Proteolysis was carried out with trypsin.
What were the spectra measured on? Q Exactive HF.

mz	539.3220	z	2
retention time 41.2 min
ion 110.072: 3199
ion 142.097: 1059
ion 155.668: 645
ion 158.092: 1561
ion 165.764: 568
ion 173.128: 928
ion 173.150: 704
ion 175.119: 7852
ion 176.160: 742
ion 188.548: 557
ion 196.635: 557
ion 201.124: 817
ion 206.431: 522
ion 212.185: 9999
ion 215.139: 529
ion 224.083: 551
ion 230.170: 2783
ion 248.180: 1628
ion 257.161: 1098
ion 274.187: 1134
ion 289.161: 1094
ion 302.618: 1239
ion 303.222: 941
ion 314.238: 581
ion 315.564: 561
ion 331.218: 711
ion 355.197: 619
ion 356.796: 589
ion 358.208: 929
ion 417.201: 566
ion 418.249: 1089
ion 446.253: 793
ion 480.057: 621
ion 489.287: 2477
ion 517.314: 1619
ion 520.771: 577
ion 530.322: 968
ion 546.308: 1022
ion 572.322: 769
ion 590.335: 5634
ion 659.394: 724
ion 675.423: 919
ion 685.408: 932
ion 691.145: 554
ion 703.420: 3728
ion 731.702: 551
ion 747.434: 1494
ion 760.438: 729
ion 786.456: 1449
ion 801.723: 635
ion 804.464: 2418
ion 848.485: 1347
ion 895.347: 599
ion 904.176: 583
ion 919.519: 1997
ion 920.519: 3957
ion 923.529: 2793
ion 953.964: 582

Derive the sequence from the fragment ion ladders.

The precursor m/z of 539.3220 at charge 2+ translates to a neutral mass of 1076.629 Da.

y fragments, read from the C-terminus, starting with one water and one proton (19.018):
y1 175.119: +156.101 = R
y2 274.187: +99.068 = V
y? 747.434: +473.247 = an unresolved gap
From the last y ion up to MH+: 330.20 = T with the terminal +229.16

Series: b; read from: N-terminus; start: a proton (1.007):
b1 331.218: +330.211 = T with the terminal +229.16
b2 418.249: +87.031 = S
b3 489.287: +71.038 = A
b4 590.335: +101.048 = T
b5 703.420: +113.085 = L/I
b6 804.464: +101.044 = T
Subtracting water and the last b ion from MH+: 255.16 = a gap (could be R + V, in either order)

Sequence matched: (+229.16)-TSATLTVR (theoretical mass 1076.639 Da). Note that the steps do not separate L from I.

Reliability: 0.99
Fragment ions:
158.092  y1-NH3+
173.128  int(TV-CO)
175.119  y1+
201.124  int(TV)
215.139  int(TL)
230.170  whole tag
257.161  y2-NH3+
274.187  y2+
303.222  a1+
331.218  b1+
358.208  y3-NH3+
418.249  b2+
489.287  b3+
530.322  precursor-H2O++
572.322  b4-H2O+
590.335  b4+
675.423  a5+
685.408  b5-H2O+
703.420  b5+
747.434  y7+
786.456  b6-H2O+
804.464  b6+